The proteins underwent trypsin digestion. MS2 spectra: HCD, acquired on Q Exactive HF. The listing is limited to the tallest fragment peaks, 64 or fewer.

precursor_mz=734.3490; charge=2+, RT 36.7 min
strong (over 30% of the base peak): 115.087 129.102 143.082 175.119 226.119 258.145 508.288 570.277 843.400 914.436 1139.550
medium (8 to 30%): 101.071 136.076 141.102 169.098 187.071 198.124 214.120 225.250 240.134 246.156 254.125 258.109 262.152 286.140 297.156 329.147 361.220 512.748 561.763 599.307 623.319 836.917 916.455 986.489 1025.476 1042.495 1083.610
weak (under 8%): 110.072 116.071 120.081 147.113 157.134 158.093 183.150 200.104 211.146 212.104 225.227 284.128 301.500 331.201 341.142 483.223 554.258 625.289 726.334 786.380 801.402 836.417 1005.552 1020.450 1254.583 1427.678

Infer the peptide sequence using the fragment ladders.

The uncharged mass of the precursor at m/z 734.3490 (2+) is 1466.683 Da.

y ions in order from the C-terminus, measured from water plus a proton (19.018):
y1 175.119: +156.101 = R
y2 262.152: +87.033 = S
y3 361.220: +99.068 = V
y4 508.288: +147.068 = F
y5 623.319: +115.031 = D
y6 786.380: +163.061 = Y
y7 843.400: +57.020 = G
y8 914.436: +71.036 = A
y9 1042.495: +128.059 = Q
y10 1139.550: +97.055 = P
y11 1254.583: +115.033 = D
From the final y ion to the full peptide (MH+): 213.11 = a gap (could be G + R, or N + V, in either order)

b series, reading in from the N-terminus, initial value a proton (1.007):
b2 143.082: +142.075 = a gap consistent with A + A
b3 214.120: +71.038 = A
b4 329.147: +115.027 = D
b6 554.258: +225.111 = a gap (could be P + Q, in either order)
b7 625.289: +71.031 = A

Putting the steps together: [gap 142.075]ADPQAGYDFVSR. This is not a full sequence.

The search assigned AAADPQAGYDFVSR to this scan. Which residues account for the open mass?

AA accounts for the 142.075 gap (calc. 142.074).
The peptide's calculated mass is 1466.679 Da.

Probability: 99%
Fragment ions: 1139.550 (y(10)) | 914.436 (y(8)) | 143.082 (b(2)) | 843.400 (y(7)) | 226.119 (int PQ) | 115.087 (a(2)) | 570.277 (y(10)++) | 508.288 (y(4)) | 175.119 (y(1)) | 297.156 (int PQA) | 329.147 (b(4)) | 214.120 (b(3)) | 623.319 (y(5)) | 258.109 (int AAD) | 1025.476 (y(9)-NH3) | 198.124 (int PQ-CO) | 561.763 (y(10)-NH3++) | 1042.495 (y(9)) | 262.152 (y(2)) | 101.071 (Q immonium) | 512.748 (y(9)-H2O++) | 187.071 (int AD) | 361.220 (y(3)) | 136.076 (Y immonium) | 786.380 (y(6)) | 120.081 (F immonium) | 625.289 (b(7)) | 158.093 (y(1)-NH3) | 1254.583 (y(11)) | 554.258 (b(6)) | 200.104 (int QA)